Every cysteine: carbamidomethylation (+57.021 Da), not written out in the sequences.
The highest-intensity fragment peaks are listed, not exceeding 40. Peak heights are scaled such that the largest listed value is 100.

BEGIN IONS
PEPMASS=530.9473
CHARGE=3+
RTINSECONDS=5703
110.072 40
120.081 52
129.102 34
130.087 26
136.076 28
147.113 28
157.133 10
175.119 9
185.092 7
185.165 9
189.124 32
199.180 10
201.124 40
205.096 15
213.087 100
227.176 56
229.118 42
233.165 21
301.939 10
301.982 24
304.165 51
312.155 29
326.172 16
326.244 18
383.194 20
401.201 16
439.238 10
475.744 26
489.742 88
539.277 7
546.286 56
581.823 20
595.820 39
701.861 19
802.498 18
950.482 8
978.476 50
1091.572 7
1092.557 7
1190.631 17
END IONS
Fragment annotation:
189.124,y2
401.201,y4
229.118,b2
978.476,b9
489.742,b9++
1091.572,b10
546.286,b10++
1190.631,b11
595.820,b11++
701.861,b13++
383.194,y4-H2O
201.124,a2
950.482,a9
185.092,int(PD-CO)
205.096,int(GF)
213.087,int(PD)
312.155,int(VPD)
326.172,int(PDL)
110.072,Imm-H
120.081,Imm-F
ID: IDLSAHGFHIVPDLG - high
Modifications: none | Chemical formula: C73H111N19O21 | Bonds covered: 5 of 14 | Termini: one end was not made by the enzyme

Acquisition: The sample originates from Arabidopsis thaliana. Sample details: strain: Columbia-0; genotype: wild type. Proteolytic enzyme: trypsin. The measurements used Q Exactive HF as the mass spectrometer and HCD for fragmentation.